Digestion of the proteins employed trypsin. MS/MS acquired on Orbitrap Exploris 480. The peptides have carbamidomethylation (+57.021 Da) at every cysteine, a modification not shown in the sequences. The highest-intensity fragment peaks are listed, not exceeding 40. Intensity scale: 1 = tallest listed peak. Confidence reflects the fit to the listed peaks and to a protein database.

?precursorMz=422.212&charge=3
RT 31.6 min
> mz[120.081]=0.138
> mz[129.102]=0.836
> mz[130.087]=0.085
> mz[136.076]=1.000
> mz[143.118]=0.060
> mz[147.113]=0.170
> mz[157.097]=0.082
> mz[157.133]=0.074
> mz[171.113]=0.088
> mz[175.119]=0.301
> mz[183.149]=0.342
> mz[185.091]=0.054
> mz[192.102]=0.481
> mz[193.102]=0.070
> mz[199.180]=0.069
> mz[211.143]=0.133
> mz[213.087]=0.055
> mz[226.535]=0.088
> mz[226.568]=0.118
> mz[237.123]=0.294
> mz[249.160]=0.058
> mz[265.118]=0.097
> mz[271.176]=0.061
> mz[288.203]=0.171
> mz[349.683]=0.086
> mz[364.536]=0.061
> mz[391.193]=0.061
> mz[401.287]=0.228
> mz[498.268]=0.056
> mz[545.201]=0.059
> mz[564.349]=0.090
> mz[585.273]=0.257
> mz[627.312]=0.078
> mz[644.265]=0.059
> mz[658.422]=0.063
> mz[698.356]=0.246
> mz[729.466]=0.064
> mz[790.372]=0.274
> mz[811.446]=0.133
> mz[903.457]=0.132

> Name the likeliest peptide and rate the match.
YTPLYEDHVK [99%]

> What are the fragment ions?
mz,ion
147.113,y(1)
498.268,y(4)
627.312,y(5)
790.372,y(6)
903.457,y(7)
265.118,b(2)
129.102,y(1)-H2O
130.087,y(1)-NH3
237.123,a(2)
545.201,int YEDH
136.076,immonium Y